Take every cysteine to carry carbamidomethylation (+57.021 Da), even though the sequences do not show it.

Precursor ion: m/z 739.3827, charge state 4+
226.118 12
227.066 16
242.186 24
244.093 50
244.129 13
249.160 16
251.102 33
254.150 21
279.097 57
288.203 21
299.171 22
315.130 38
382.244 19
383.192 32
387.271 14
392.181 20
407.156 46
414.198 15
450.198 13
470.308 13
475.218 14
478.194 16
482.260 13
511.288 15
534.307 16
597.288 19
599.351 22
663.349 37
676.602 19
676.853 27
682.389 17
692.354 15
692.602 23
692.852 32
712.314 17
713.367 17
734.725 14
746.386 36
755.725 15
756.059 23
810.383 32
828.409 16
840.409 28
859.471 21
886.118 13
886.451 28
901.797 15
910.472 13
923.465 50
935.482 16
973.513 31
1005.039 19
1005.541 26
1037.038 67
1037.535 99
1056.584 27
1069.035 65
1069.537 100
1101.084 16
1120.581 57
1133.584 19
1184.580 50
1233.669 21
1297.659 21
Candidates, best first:
- VAQDYIKPGVEVDDKIFNLM(ox)EM(ox)VIR - 0.99
Mass error: +3.0 ppm
Explained intensity: 64%
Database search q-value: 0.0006
Measured neutral mass: 2953.502 Da
Residues the ladder does not order: V1-Q3, Y5-I6, P8-V12, D13-K15, F17-N18, I24-R25
Peak assignments: 288.203 -> y2 +IR, 387.271 -> y3 +V, 534.307 -> y4 +M(ox), 663.349 -> y5 +E, 810.383 -> y6 +M(ox), 923.465 -> y7 +L, 1184.580 -> y9 +FN, 1297.659 -> y10 +I, 828.409 -> y13^2 +DDK, 1069.035 -> y18^2, 755.725 -> y19^3 +K, 886.118 -> y22^3 +DYI, 299.171 -> b3 +VAQ, 414.198 -> b4 +D, 470.308 -> y4-64, 599.351 -> y5-64, 746.386 -> y6-64, 859.471 -> y7-64, 973.513 -> y8-64, 1120.581 -> y9-64, 1233.669 -> y10-64, 1037.038 -> y18-64^2, 254.150 -> internal PGV, 315.130 -> internal AQD, 382.244 -> internal KPGV, 383.192 -> internal PGVE, 392.181 -> internal DYI, 407.156 -> internal QDY, 478.194 -> internal AQDY, 482.260 -> internal PGVEV, 597.288 -> internal PGVEVD, 756.059 -> y19^3 M+1, 886.451 -> y22^3 M+1, 1037.535 -> y18-64^2 M+1, 1069.537 -> y18^2 M+1

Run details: Sample conditions: organism: SEM1b microbial consortium (Ruminiclostridium thermocellum, Coprothermobacter proteolyticus, Methanothermobacter thermautotrophicus and others); material: cells from culture; medium: spruce cellulose medium; time: 23 h. Proteins were proteolysed with trypsin. The mass spectrometer used was Q Exactive, with HCD as the fragmentation method.